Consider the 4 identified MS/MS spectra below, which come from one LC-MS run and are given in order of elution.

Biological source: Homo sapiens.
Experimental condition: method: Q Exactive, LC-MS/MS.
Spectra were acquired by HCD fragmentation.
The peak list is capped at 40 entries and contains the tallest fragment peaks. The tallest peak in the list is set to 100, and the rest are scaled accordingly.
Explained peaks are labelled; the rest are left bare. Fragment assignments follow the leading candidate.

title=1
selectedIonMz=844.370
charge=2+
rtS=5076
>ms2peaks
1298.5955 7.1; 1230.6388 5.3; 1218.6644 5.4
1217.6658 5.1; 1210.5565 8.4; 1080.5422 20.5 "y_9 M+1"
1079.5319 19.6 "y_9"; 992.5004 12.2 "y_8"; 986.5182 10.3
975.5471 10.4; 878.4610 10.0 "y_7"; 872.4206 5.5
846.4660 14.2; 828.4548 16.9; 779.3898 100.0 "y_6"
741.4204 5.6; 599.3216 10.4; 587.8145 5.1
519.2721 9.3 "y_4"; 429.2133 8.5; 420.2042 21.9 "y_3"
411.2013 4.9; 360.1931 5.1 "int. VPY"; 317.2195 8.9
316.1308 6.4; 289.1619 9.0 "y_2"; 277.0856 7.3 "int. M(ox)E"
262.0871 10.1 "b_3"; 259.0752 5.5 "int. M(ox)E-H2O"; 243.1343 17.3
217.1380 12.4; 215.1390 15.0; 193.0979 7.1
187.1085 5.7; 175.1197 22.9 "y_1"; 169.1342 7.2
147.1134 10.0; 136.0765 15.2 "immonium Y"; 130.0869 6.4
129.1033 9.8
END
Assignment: GGM(ox)ESMSNVPYVMNR, very likely, 95%
Chemical formula: C68H110N20O24S3 | Taxon: Homo sapiens | Order not shown by the fragments: G1-M3, E4-M6, P10-Y11

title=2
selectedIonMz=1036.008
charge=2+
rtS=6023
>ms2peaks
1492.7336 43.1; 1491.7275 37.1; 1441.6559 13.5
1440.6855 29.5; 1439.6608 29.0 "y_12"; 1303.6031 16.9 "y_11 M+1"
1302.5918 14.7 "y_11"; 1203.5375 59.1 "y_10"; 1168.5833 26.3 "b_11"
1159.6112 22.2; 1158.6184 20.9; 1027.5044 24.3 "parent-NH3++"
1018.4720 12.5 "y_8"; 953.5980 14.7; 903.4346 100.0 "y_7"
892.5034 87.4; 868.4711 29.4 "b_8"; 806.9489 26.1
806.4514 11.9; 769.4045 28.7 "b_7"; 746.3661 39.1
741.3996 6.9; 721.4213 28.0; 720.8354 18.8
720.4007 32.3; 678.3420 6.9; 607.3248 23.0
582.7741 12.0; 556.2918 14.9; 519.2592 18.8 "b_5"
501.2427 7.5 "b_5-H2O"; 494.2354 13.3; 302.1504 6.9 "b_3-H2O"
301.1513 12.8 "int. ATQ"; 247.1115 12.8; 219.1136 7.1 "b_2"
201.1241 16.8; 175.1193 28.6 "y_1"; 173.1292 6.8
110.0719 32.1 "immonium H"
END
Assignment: FATQAIHVGQDPEQWTSR, very likely, 90%
Chemical formula: C91H135N27O29 | Taxon: Homo sapiens | Order not shown by the fragments: F1-A2, T3-A5, G9-Q10, P12-S17

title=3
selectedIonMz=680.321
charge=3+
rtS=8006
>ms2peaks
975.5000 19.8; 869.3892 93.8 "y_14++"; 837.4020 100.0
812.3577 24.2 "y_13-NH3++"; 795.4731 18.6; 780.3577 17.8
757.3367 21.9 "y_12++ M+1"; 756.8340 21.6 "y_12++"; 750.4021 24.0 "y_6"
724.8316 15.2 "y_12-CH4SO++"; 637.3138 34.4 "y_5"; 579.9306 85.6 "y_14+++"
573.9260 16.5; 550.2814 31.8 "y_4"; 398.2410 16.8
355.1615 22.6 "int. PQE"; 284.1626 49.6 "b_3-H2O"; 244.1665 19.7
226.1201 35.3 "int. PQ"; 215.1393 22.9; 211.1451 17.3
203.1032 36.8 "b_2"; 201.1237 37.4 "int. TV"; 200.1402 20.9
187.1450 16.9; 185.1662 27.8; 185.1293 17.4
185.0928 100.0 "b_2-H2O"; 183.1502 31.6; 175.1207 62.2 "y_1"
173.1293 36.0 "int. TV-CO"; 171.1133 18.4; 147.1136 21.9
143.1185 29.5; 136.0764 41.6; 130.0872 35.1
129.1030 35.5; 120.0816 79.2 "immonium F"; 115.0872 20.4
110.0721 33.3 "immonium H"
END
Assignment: TTVPQEFM(ox)DHSISPFMR, very likely, 90%
Chemical formula: C89H135N23O28S2 | Taxon: Homo sapiens | Order not shown by the fragments: P4-Q5, E6-S11, P14-M16

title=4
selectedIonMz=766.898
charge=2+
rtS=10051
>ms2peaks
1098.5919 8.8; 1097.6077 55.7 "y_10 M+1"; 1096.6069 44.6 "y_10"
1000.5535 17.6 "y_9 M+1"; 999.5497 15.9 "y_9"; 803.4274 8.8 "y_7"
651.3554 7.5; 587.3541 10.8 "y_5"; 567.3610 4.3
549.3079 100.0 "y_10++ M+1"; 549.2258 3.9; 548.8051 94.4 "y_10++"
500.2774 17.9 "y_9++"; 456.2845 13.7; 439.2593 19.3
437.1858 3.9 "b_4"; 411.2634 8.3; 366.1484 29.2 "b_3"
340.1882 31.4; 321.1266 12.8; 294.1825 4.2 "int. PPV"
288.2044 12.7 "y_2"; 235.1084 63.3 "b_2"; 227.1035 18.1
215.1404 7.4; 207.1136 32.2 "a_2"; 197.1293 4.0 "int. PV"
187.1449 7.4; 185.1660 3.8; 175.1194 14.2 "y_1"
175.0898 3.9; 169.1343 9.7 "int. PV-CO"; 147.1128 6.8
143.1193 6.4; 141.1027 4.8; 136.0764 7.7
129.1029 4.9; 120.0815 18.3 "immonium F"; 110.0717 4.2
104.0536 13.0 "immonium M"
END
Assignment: SFMAPPVTDLGELR, near certain, 99%
Chemical formula: C68H109N17O21S | Taxon: Homo sapiens | Order not shown by the fragments: S1-F2, P6-V7, T8-D9, L10-E12